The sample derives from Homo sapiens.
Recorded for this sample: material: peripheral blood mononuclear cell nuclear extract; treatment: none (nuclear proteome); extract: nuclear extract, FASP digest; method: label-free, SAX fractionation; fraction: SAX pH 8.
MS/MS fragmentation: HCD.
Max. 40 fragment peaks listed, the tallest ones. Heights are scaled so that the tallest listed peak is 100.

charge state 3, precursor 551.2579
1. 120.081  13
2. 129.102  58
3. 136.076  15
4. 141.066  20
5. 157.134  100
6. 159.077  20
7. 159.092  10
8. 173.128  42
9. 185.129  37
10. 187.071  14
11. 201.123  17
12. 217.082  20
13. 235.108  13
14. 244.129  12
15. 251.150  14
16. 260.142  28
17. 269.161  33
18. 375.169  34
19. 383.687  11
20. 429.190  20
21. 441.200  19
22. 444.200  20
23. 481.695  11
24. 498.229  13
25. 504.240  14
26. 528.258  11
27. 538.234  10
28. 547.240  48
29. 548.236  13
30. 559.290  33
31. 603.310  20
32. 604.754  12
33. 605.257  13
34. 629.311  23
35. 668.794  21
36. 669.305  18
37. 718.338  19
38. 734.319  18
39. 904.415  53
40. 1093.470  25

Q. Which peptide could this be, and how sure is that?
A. AIMKDPDDHTVC[+57.0215]HL
Estimated confidence: 0.99

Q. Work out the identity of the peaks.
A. [(157.134, "a2"), (173.128, "TV-CO internal"), (185.129, "b2"), (201.123, "TV internal"), (244.129, "KD internal"), (251.150, "y2-H2O"), (260.142, "MK internal"), (269.161, "y2"), (375.169, "MKD internal"), (383.687, "y6^2"), (429.190, "y3"), (441.200, "y7^2"), (528.258, "y4"), (538.234, "y9-H2O^2"), (547.240, "y9^2"), (559.290, "b5"), (604.754, "y10^2"), (605.257, "y10^2 13C"), (629.311, "y5"), (668.794, "y11^2"), (734.319, "y12^2"), (1093.470, "y9")]